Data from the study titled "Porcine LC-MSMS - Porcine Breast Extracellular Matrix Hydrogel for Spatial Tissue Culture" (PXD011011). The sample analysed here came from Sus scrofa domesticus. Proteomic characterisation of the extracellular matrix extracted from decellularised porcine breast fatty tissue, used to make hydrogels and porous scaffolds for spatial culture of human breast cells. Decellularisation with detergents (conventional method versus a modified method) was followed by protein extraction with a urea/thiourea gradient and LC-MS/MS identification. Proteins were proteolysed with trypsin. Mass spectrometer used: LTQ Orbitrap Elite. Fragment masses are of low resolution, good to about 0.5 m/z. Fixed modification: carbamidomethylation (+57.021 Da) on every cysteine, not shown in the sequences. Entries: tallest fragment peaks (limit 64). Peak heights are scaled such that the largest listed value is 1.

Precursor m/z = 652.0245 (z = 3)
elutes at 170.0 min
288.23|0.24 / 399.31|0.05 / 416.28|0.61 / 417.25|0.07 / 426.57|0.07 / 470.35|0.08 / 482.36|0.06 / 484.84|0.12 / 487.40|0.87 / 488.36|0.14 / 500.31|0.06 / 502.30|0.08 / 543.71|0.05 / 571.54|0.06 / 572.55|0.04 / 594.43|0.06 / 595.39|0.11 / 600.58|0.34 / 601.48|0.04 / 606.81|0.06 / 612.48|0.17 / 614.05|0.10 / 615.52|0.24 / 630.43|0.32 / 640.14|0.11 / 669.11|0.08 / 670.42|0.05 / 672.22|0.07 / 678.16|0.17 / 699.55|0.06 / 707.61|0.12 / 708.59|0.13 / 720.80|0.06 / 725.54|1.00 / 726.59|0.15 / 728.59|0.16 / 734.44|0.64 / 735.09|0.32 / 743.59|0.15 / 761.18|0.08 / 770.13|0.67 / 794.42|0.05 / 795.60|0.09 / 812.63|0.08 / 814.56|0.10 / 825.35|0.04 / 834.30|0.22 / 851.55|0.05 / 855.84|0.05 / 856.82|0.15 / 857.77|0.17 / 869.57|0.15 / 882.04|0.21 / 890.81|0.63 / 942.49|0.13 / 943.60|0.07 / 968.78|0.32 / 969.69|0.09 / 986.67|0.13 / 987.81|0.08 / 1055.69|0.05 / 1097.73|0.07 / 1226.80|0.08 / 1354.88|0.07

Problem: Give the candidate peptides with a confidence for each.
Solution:
  QIQELISGVEEQLAQLR	99%

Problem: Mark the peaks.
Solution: y2 (288.23) | y3 (416.28) | y4 (487.40) | y5 (600.58) | y6 (728.59) | y8 (986.67) | y9^2 (543.71) | y11^2 (615.52) | y12^2 (672.22) | b5 (612.48) | b6 (725.54) | b7 (812.63) | b8 (869.57) | b9 (968.78) | b10 (1097.73) | b11 (1226.80) | b11^2 (614.05) | b12 (1354.88) | b12^2 (678.16) | b13^2 (734.44) | b14^2 (770.13) | b15^2 (834.30) | b16^2 (890.81) | y3-NH3 (399.31) | y4-NH3 (470.35) | b4-NH3 (482.36) | b5-H2O (594.43) | b5-NH3 (595.39) | b6-H2O (707.61) | b6-NH3 (708.59) | b7-H2O (794.42) | b7-NH3 (795.60) | b8-H2O (851.55) | b8-H2O^2 (426.57) | b12-H2O^2 (669.11) | b14-H2O^2 (761.18) | b9^2 or y8-H2O^2 (484.84) | y3+i (417.25) | y4+i (488.36) | y5+i (601.48) | b6+i (726.59) | b9+i (969.69) | y8+i (987.81)

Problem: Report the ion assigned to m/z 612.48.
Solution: The signal at m/z 612.48 is annotated b5: the first 5 residues (QIQEL), charge 1+.

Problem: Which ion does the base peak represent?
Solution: That peak, m/z 725.54, is b6: the first 6 residues (QIQELI), charge 1+.